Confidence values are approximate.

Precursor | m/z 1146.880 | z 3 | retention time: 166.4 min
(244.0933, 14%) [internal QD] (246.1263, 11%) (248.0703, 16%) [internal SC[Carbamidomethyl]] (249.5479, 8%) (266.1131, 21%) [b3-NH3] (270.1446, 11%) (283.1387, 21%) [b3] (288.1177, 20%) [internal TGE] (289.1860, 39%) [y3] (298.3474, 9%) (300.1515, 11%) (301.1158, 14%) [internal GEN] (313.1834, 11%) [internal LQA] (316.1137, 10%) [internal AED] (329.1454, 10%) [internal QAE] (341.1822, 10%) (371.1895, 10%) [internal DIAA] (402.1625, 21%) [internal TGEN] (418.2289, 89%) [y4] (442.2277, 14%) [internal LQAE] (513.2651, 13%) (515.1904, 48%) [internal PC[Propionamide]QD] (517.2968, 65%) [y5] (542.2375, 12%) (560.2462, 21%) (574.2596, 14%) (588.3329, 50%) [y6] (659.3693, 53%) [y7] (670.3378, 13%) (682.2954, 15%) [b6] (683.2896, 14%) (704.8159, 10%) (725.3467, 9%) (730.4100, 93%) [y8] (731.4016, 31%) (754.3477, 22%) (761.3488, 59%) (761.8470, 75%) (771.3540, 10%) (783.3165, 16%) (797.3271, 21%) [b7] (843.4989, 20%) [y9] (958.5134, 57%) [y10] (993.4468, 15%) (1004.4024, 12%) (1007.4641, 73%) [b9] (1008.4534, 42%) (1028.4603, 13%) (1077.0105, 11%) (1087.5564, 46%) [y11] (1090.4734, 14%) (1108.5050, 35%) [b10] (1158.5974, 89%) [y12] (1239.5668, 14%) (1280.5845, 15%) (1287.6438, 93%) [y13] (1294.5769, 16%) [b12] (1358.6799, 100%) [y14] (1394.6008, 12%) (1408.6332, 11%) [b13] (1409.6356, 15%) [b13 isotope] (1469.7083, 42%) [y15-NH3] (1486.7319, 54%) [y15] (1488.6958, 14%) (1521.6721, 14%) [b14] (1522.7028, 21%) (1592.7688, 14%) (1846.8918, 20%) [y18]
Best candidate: NPAPC[Propionamide]QDPITGENLASC[Carbamidomethyl]LQAEAEDIAAAVEAAK
Reliability: medium

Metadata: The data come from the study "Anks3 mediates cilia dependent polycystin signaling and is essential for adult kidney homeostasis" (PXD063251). The specimen is from Mus musculus. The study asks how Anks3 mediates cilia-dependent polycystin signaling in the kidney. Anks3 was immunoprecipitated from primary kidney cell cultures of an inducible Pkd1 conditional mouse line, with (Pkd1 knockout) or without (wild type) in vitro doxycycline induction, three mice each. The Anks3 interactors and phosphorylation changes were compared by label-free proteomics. Sample conditions: strain: Pkd1 flox/flox; Pax8rtTA; TetOCre; material: primary kidney cell culture; extract: anti-Anks3 immunoprecipitate, 75 kDa gel band. The protein sample was treated with trypsin for digestion. The mass spectrometer used for acquisition was Q Exactive Plus.